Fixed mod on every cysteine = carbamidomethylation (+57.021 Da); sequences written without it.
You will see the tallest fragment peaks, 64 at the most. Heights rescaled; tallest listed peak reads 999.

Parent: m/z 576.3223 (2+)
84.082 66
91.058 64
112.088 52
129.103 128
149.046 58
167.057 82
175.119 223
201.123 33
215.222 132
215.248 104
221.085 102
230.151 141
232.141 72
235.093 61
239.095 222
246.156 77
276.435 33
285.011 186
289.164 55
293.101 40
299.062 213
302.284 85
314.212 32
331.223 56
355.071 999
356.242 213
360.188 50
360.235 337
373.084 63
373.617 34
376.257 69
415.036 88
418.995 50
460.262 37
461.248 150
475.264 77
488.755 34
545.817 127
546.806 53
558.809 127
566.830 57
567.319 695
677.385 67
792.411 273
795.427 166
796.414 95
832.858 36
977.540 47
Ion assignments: 175.119 y1 | 232.141 y2 | 360.235 y3 | 475.264 y4 | 796.414 y7 | 356.242 b3 | 677.385 b6 | 792.411 b7 | 977.540 b9 | 567.319 parent-H2O++ | 84.082 immonium K-NH3 | 112.088 immonium R-NH3
First choice: KARPSHN[Deamidated]KGR
Conf.: high
Other candidates: -
Mods: deamidation on N7 | Elemental formula: C47H82N20O14 | Calculated mass: 1150.6319 Da | Mass error: -1.6 ppm | Cleavages seen: 5 of 9 | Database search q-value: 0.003 | Source protein: 60S ribosomal protein L36 (Esi_0200_0017, D7FQH6) | Protein positions: 20-29 | Protein's organism: Ectocarpus siliculosus | Precursor neutral mass: 1150.630 Da

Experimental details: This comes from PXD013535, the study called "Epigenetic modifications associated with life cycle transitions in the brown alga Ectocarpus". Origin (species): Ectocarpus siliculosus. The sample: strain: Ec32; material: histones from isolated nuclei; extract: acid-extracted histones, SDS-PAGE gel band, protease digest. The digesting enzyme was trypsin. Instrument: Q Exactive HF-X, HCD.